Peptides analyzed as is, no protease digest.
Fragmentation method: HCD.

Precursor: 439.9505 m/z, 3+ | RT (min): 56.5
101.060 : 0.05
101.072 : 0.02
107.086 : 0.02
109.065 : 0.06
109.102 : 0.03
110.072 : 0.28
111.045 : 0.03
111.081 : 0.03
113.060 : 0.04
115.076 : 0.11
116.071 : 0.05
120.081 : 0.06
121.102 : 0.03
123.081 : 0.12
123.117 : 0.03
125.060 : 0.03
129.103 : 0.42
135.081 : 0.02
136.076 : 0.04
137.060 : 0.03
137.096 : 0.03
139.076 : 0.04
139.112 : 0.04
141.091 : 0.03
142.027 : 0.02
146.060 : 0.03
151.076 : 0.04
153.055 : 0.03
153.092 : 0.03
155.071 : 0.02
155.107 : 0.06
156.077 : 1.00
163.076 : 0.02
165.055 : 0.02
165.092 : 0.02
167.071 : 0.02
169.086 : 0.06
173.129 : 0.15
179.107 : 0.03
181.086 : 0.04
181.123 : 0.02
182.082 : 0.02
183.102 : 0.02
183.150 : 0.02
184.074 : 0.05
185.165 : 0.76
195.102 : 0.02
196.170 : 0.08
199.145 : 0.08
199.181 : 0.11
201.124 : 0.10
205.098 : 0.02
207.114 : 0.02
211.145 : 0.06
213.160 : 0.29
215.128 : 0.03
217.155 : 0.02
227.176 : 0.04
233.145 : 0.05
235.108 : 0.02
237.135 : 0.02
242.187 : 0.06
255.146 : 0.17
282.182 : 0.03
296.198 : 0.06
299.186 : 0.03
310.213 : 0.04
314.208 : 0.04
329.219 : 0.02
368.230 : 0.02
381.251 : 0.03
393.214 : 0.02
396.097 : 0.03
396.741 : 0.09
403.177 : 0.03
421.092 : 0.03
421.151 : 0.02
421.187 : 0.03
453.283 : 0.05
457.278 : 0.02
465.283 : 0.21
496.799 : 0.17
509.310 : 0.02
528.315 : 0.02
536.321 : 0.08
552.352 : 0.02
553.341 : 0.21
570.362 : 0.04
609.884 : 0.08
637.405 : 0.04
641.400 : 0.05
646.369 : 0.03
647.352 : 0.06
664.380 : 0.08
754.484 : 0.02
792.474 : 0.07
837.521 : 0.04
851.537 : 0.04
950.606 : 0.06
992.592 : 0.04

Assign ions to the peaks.
Q immonium = 101.072 | H immonium = 110.072 | y1 = 156.077 | internal IS-CO = 173.129 | internal PL-CO = 183.150 | a2 = 185.165 | internal LI-CO = 199.181 | internal IS = 201.124 | internal PL = 211.145 | b2 = 213.160 | internal LI = 227.176 | y4++ = 233.145 | y2-H2O = 237.135 | internal LK = 242.187 | y2 = 255.146 | internal APL = 282.182 | internal LIS-H2O = 296.198 | internal PLV = 310.213 | internal LIS = 314.208 | internal SLK = 329.219 | y3 = 368.230 | internal APLV = 381.251 | y7++ = 396.741 | y8++ = 453.283 | internal SLKQ = 457.278 | y4 = 465.283 | y9++ = 496.799 | y5 = 536.321 | y10++ = 553.341 | y11++ = 609.884 | y6-NH3 = 647.352 | y6 = 664.380 | y7 = 792.474 | b9 = 950.606 | y9 = 992.592

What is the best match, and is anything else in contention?
VLISLKQAPLVH
Estimated confidence: 0.99